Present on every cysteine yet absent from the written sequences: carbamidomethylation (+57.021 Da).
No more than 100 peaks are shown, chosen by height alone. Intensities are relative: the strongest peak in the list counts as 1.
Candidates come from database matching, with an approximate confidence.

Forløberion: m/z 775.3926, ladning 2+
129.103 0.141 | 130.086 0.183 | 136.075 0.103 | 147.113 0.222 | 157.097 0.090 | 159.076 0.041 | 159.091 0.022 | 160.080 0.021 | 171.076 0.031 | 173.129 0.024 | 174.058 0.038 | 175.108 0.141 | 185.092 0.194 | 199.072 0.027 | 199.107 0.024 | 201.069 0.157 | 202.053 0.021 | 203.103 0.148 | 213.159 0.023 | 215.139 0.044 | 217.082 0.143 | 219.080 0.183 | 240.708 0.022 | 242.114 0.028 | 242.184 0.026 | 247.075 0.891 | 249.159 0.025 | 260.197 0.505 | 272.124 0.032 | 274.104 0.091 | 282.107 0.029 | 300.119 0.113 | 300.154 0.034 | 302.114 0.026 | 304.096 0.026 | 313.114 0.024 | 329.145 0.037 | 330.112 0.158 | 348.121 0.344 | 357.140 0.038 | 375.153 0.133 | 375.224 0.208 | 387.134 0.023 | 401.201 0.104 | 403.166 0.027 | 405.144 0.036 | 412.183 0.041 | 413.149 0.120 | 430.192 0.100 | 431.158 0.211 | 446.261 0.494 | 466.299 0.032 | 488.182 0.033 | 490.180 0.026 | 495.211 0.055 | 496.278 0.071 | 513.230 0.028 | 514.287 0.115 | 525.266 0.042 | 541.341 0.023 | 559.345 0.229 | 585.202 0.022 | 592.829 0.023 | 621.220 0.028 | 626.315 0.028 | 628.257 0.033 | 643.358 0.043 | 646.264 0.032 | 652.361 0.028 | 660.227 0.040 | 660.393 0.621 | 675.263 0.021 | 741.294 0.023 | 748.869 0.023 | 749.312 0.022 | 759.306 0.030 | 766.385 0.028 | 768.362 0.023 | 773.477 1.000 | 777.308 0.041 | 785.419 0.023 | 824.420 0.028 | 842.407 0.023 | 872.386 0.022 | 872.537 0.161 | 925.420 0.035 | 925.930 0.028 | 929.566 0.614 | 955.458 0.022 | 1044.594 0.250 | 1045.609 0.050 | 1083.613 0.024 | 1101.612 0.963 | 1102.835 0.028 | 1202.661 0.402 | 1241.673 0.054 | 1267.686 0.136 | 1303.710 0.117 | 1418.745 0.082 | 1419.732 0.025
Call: MDTTGDGVITIADLK
Estimated probability: 0.99
Precursor mass error: +0.1 ppm | Backbone bonds with an ion: 14 of 14 | Precursor neutral mass: 1548.771 Da
Identified fragments: 147.11 -> y1; 260.20 -> y2; 375.22 -> y3; 446.26 -> y4; 559.35 -> y5; 660.39 -> y6; 773.48 -> y7; 872.54 -> y8; 929.57 -> y9; 1044.59 -> y10; 1101.61 -> y11; 1202.66 -> y12; 1303.71 -> y13; 652.36 -> y13(2+); 1418.75 -> y14; 247.08 -> b2; 348.12 -> b3; 621.22 -> b6; 777.31 -> b8; 129.10 -> y1-18; 130.09 -> y1-17; 242.18 -> y2-18; 514.29 -> y10-17(2+); 1083.61 -> y11-18; 592.83 -> y12-18(2+); 330.11 -> b3-18; 431.16 -> b4-18; 488.18 -> b5-18; 660.23 -> b7-18; 872.39 -> b9-18; 219.08 -> a2; 749.31 -> a8; 766.39 -> prec-18(2+); 157.10 -> int(GV); 159.08 -> int(TG); 175.11 -> int(TT-28); 185.09 -> int(TT-18); 199.07 -> int(DT-18); 203.10 -> int(TT); 213.16 -> int(VI); 215.14 -> int(IT); 217.08 -> int(DT); 272.12 -> int(DGV); 274.10 -> int(TGD); 300.15 -> int(IAD); 329.15 -> int(GDGV); 375.15 -> int(DTTG); 401.20 -> int(TIAD)

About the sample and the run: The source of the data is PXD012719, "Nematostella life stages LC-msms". Species: Nematostella vectensis. Digest: trypsin. Which instrument? Q Exactive. The software merged each recognised isotope cluster into one peak at charge 1.